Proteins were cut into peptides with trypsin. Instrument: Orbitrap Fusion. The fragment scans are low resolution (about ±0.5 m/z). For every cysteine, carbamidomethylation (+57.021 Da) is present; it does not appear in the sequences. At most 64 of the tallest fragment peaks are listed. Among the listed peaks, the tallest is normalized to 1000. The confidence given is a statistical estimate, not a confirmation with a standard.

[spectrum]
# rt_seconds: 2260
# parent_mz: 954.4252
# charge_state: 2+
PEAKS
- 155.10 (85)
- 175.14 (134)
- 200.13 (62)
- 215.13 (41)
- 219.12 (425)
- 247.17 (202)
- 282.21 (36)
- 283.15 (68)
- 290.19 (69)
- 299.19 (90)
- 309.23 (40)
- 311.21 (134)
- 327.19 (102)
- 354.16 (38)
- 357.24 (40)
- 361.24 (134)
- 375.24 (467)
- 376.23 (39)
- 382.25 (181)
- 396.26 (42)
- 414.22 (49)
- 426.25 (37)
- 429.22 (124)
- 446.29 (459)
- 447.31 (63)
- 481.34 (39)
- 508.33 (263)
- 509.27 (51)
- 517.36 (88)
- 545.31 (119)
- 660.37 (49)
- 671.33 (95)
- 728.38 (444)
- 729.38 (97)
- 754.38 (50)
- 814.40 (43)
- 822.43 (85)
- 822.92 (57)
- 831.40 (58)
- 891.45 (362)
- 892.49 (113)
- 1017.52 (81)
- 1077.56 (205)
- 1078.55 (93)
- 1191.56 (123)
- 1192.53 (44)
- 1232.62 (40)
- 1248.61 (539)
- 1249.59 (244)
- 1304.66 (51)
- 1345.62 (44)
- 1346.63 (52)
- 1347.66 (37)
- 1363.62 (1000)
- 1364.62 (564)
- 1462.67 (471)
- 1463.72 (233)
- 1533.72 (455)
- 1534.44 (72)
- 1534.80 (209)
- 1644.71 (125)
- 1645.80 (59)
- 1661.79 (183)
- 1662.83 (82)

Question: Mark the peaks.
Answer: {"175.14": "y1", "290.19": "y2", "361.24": "y3", "508.33": "y4", "671.33": "y5", "728.38": "y6", "891.45": "y7", "1077.56": "y8", "1191.56": "y9", "1248.61": "y10", "1363.62": "y11", "1462.67": "y12", "1533.72": "y13", "1661.79": "y14", "247.17": "b2", "375.24": "b3", "446.29": "b4", "545.31": "b5", "660.37": "b6", "831.40": "b8", "1017.52": "b9", "1345.62": "y11-H2O", "1346.63": "y11-NH3", "1644.71": "y14-NH3", "822.43": "y14-H2O++", "357.24": "b3-H2O", "429.22": "b4-NH3", "814.40": "b8-NH3", "219.12": "a2", "517.36": "a5", "376.23": "b3 M+1", "447.31": "b4 M+1", "509.27": "y4 M+1", "729.38": "y6 M+1", "892.49": "y7 M+1", "1078.55": "y8 M+1", "1192.53": "y9 M+1", "1249.59": "y10 M+1", "1347.66": "y11-NH3 M+1", "1364.62": "y11 M+1", "1463.72": "y12 M+1", "1645.80": "y14-NH3 M+1", "1662.83": "y14 M+1"}

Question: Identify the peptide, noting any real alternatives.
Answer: M(ox)VQAVDGNWYGYFADR (0.99)

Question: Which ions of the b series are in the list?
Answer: b2, b3, b4, b5, b6, b8 and b9.

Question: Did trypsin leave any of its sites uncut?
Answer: Count: 0.

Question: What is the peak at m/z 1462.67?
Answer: m/z: 1462.67 | Ion: y12 | Description: the last 12 residues (VDGNWYGYFADR), charge 1+